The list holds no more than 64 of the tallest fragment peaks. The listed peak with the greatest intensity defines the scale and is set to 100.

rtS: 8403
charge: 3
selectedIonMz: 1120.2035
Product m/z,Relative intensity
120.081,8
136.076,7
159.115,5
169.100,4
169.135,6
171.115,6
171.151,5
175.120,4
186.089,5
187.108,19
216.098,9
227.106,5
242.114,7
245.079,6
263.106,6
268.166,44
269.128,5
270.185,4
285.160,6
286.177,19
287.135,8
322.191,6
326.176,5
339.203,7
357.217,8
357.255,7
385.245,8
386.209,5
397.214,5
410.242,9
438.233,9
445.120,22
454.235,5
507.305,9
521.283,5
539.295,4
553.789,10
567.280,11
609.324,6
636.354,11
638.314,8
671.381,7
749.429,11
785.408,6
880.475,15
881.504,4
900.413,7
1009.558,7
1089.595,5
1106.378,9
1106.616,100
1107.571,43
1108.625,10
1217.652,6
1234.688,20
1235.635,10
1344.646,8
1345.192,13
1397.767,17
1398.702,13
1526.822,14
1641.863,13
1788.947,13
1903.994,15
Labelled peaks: 268.166 (b3-H2O), 286.177 (b3), 187.108 (b2), 880.475 (y6), 567.280 (internal PSGPVE), 636.354 (y4), 749.429 (y5), 553.789 (y8^2), 507.305 (y3), 357.217 (internal SVVA), 385.245 (b4), 120.081 (F immonium), 287.135 (internal ANT), 136.076 (Y immonium), 671.381 (b7), 242.114 (internal PSG), 322.191 (y2), 159.115 (a2), 269.128 (internal ANT-H2O), 175.120 (y1), 169.100 (b2-H2O)
Leading candidate: VSVVANTPSGPVEAFDFDEYQPEMLEK[+57.0215]FR
How sure: 40%
Measured neutral mass: 3357.589 Da

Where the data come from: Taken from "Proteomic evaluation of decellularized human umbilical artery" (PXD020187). Species of origin: Homo sapiens. Experimental condition: material: umbilical artery; treatment: native (not decellularized). Digestion of the proteins employed trypsin. MS2 spectra: HCD, acquired on LTQ.